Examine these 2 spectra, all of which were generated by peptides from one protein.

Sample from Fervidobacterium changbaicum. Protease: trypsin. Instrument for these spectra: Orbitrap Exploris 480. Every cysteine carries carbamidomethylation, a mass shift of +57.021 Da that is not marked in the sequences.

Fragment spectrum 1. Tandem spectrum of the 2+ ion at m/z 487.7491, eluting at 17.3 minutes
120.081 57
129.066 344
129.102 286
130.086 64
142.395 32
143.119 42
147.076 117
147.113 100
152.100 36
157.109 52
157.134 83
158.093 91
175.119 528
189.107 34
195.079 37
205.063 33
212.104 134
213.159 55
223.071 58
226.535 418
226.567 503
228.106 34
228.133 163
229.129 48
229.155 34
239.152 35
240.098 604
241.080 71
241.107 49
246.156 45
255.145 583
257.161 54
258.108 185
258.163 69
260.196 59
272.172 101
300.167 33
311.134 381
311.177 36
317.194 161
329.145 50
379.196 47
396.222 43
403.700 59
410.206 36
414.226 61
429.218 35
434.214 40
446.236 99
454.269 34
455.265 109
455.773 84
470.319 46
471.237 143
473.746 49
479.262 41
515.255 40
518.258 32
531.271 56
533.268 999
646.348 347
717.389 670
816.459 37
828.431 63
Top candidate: EQAISEAAR (almost certain)
Peak annotations: 533.268 (y5), 717.389 (y7), 240.098 (b2-H2O), 175.119 (y1), 311.134 (b3-H2O), 646.348 (y6), 258.108 (b2), 317.194 (y3), 446.236 (y4), 158.093 (y1-NH3), 241.080 (b2-NH3), 414.226 (y8-H2O^2+), 157.109 (y1-H2O), 329.145 (b3), 229.129 (y2-NH3), 246.156 (y2), 515.255 (y5-H2O), 300.167 (y3-NH3)

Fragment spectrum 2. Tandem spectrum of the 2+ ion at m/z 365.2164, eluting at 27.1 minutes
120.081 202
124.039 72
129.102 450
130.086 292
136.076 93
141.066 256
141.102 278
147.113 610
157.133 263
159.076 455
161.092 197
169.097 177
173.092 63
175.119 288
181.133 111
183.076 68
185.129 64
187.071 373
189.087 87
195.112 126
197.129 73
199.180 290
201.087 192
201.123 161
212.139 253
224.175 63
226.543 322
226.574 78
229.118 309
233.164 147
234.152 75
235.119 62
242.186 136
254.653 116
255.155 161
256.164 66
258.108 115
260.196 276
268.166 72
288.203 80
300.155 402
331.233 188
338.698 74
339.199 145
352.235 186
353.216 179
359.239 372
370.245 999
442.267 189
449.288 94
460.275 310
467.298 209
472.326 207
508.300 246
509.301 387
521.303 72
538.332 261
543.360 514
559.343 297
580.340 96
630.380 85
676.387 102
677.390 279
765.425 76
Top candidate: GEAIAIR (highly likely)
Peak annotations: 543.360 (y5), 159.076 (a2), 187.071 (b2), 359.239 (y3), 175.119 (y1), 472.326 (y4), 258.108 (b3), 288.203 (y2)

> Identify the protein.
4Fe-4S dicluster domain-containing protein (CBS1_07675, A0ABX5QT49).

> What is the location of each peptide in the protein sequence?
EQAISEAAR (187-195), GEAIAIR (268-274).

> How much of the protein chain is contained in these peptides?
Residue count: 16 covered of 624 total (3%).